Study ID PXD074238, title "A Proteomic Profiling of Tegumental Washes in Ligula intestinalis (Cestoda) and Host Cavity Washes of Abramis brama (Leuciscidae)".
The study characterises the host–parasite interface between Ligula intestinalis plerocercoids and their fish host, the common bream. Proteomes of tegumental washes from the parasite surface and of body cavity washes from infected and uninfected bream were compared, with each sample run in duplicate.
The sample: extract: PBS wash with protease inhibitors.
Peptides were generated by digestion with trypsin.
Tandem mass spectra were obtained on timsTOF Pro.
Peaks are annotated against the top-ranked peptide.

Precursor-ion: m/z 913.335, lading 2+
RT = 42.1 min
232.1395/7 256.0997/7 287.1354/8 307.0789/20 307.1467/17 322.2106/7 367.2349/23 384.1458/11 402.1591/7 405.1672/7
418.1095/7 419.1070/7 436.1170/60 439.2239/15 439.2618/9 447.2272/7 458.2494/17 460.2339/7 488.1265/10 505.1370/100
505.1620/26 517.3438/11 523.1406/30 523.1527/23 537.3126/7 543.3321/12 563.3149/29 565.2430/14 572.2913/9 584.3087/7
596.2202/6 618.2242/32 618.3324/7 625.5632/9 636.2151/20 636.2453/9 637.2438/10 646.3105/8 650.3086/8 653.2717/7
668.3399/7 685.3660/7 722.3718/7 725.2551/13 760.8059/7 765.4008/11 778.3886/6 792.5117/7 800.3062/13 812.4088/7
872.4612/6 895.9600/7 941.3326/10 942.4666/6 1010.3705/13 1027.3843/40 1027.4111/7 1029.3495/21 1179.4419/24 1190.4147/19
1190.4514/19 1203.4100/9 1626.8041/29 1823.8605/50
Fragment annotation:
m/z 307.0789: b2
m/z 307.1467: y2
m/z 418.1095: b3-H2O
m/z 436.1170: b3
m/z 505.1370: b4-H2O
m/z 523.1527: b4
m/z 565.2430: y4
m/z 618.2242: b5-H2O
m/z 636.2453: b5
m/z 725.2551: y5
m/z 1010.3705: y8-NH3
m/z 1027.3843: y8
m/z 1190.4514: y9
Candidate: C[+39.9949]YESLYSNTC[+57.0215]EEC[+57.0215]K
Chance of being right: 75%
Neutral mass: 1824.655 Da